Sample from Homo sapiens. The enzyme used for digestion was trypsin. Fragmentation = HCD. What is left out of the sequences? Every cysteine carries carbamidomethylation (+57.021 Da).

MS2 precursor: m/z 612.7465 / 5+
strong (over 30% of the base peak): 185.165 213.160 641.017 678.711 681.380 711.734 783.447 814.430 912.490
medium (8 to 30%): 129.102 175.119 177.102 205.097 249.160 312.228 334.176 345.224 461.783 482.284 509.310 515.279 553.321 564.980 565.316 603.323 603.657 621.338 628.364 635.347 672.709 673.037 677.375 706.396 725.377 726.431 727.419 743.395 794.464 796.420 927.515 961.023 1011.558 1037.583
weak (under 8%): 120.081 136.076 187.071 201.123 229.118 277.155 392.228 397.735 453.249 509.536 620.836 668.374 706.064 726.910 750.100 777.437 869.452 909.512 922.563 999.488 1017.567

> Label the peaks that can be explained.
y1 175.119
internal IV-CO 185.165
b2 187.071
internal VT 201.123
internal IV 213.160
internal LD 229.118
y3 345.224
y7++ 397.735
y8++ 461.783
y4 482.284
b5-H2O 509.310
y5 553.321
y15+++ 564.980
y15+++ M+1 565.316
y16+++ 603.323
y16+++ M+1 603.657
b6 628.364
y17+++ 641.017
y18+++ 678.711
y6 681.380
y19+++ 711.734
b7-H2O 725.377
b7 743.395
y7-NH3 777.437
y7 794.464
b8-H2O 796.420
b8 814.430
b9-H2O 909.512
y8 922.563
b9 927.515
y17++ 961.023
y18++ 1017.567
y9 1037.583

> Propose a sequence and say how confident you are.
{"EGLKVTDAIVLLDREQGGKDKLQAHGIR": "99%"}

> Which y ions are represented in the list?
y1, y3, y4, y5, y6, y7, y8, y9, y15, y16, y17, y18 and y19.

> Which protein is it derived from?
Uridine 5'-monophosphate synthase (UMPS, P11172), residues 142 to 169.